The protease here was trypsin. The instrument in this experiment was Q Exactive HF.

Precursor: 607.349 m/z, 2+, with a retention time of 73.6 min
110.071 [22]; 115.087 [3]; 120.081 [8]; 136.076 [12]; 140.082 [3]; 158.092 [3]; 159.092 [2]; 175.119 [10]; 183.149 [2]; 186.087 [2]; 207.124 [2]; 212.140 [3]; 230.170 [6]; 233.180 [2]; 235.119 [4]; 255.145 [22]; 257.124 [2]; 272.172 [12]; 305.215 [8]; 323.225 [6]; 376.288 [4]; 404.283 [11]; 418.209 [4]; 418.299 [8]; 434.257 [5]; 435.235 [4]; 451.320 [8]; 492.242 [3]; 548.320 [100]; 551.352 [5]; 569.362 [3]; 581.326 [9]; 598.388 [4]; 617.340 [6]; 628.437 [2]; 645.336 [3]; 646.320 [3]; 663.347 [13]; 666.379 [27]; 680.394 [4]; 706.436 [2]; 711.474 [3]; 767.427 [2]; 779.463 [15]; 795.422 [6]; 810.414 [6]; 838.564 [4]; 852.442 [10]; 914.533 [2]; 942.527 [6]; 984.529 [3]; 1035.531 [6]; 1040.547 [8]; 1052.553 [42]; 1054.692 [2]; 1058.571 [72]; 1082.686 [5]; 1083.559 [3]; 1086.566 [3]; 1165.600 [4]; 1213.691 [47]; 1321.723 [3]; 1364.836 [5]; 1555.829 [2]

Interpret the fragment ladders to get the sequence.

A precursor at m/z 607.349 with charge 2+ means a neutral mass of 1212.683 Da.

y series, C-terminal end first, starting from the mass of water plus a proton (19.018):
y1 175.119: +156.101 = R
y2 272.172: +97.053 = P
y3 435.235: +163.063 = Y
y4 548.320: +113.085 = L/I
y5 663.347: +115.027 = perhaps D
y6 810.414: +147.067 = F
From the end of the y ladder to the whole peptide (MH+): 403.28 = V with the terminal +304.21

From a start of one proton (1.007), the b ions read from the N-terminal end:
b1 404.283: +403.276 = V with the terminal +304.21
b2 551.352: +147.069 = F
b3 666.379: +115.027 = perhaps D
b4 779.463: +113.084 = L/I
b5 942.527: +163.064 = Y
Last b -> MH+ - H2O (whole peptide): 253.15 = perhaps P + R (order unknown)

Reading, N- to C-terminus: (+304.21)-VF[115.027]LYPR (unresolved stretches are given as masses). Any L could be I.

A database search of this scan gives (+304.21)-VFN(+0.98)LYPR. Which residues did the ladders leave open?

Gap 115.027 -> N(+0.98) (115.027)
Its calculated mass is 1212.683 Da, and the precursor gives 1212.683.

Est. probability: 0.99
Marked peaks: imm. F at 120.081, imm. Y at 136.076, y1-NH3 at 158.092, y1 at 175.119, y2-NH3 at 255.145, y2 at 272.172, intact tag at 305.215, a1 at 376.288, b1 at 404.283, y3-NH3 at 418.209, y3 at 435.235, y4 at 548.320, b2 at 551.352, y5-NH3 at 646.320, y5 at 663.347, b3 at 666.379, b4 at 779.463, y6 at 810.414, a5 at 914.533, b5 at 942.527, precursor at 1213.691